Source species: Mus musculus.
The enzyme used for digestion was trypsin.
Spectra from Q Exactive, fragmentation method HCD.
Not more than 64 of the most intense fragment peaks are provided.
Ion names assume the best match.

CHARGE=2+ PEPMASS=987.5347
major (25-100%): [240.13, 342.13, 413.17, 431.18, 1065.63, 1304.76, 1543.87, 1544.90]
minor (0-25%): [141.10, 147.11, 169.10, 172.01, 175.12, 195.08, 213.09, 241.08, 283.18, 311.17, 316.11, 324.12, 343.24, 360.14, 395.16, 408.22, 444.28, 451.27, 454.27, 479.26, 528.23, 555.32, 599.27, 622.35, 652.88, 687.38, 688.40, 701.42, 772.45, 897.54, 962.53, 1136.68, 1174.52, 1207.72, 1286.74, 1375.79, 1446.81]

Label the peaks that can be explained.
147.11: y1, 343.24: y3, 444.28: y4, 701.42: y6, 897.54: y8, 1065.63: y10, 1136.68: y11, 1207.72: y12, 1304.76: y13, 652.88: y13++, 1375.79: y14, 688.40: y14++, 1446.81: y15, 1543.87: y16, 772.45: y16++, 360.14: b3, 431.18: b4, 528.23: b5, 599.27: b6, 1286.74: y13-H2O, 241.08: b2-H2O, 342.13: b3-H2O, 413.17: b4-H2O, 141.10: internal-AP-CO, 169.10: internal-AP, 240.13: internal-APA, 311.17: internal-APAA, 408.22: internal-PAAPA, 454.27: internal-PVEK, 479.26: internal-PAAPAA, 555.32: internal-PVEKT, 622.35: internal-PAPVEK

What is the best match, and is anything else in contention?
[Acetyl]-SETAPAAPAAPAPVEKTPVK, 99%

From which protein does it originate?
Histone H1.3 (H1-3, P43277), residues 2 to 21.

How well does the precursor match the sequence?
The theoretical value, m/z 987.5308, yields a relative error of +4.0 ppm.

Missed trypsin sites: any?
1, after K16.

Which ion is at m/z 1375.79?
The signal at m/z 1375.79 is annotated y14: the last 14 residues (APAAPAPVEKTPVK), charge 1+.